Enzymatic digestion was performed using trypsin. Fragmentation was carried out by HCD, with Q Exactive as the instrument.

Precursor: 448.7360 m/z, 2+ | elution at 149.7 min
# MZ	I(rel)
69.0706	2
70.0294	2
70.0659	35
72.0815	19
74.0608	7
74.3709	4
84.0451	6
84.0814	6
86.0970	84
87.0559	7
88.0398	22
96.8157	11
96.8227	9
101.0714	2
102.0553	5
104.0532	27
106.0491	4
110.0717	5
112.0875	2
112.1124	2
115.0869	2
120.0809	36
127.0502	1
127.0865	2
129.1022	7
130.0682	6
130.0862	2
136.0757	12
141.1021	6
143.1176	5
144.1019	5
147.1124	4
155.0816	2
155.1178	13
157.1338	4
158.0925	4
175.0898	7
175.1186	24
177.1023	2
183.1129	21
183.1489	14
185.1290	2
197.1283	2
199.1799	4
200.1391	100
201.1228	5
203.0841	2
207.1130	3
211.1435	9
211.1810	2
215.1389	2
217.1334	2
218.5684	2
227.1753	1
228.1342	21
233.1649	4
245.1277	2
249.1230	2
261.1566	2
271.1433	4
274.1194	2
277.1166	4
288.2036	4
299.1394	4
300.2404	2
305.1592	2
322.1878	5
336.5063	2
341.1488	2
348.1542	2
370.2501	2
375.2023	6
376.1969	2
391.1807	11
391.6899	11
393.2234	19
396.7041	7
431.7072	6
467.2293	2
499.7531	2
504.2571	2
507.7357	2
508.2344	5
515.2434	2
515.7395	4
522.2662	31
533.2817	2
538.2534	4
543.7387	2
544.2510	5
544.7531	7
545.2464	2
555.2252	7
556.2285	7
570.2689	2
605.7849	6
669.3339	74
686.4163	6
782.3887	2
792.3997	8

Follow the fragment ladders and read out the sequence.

The uncharged mass of the precursor at m/z 448.7360 (2+) is 895.457 Da.

The y series is read from the C-terminus and starts from water plus a proton (19.018):
y1 175.1186: +156.1008 = R
y2 322.1878: +147.0692 = F
y3 393.2234: +71.0356 = A
y4 522.2662: +129.0428 = E
y5 669.3339: +147.0677 = F
Intact peptide (MH+) less the final y ion: 227.13 = maybe A + R, or L/I + N, or Q + V; order not shown

Reading the b ions from the N-terminus, with a proton (1.007) as the start:
b2 228.1342: +227.1269 = maybe A + R, or L/I + N, or Q + V; order not shown
b3 375.2023: +147.0681 = F

That gives [gap 227.1269]FEAFR; these steps do not settle the rest.

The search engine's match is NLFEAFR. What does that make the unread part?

NL weighs 227.127, for the gap of 227.1269.
Calculated mass 895.455 Da; observed 895.457 Da.

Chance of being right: 0.99
Peak assignments:
| m/z | ion |
|---|---|
| 200.1391 | a2 |
| 86.0970 | imm. L/I |
| 669.3339 | y5 |
| 120.0809 | imm. F |
| 522.2662 | y4 |
| 175.1186 | y1 |
| 228.1342 | b2 |
| 393.2234 | y3 |
| 87.0559 | a1 |
| 84.0451 | imm. E-H2O |
| 375.2023 | b3 |
| 102.0553 | imm. E |
| 322.1878 | y2 |
| 158.0925 | y1-NH3 |
| 277.1166 | int(FE) |
| 504.2571 | y4-H2O |
| 305.1592 | y2-NH3 |
| 348.1542 | int(FEA) |
| 376.1969 | y3-NH3 |
| 249.1230 | int(FE-CO) |
| 112.0875 | imm. R-NH3 |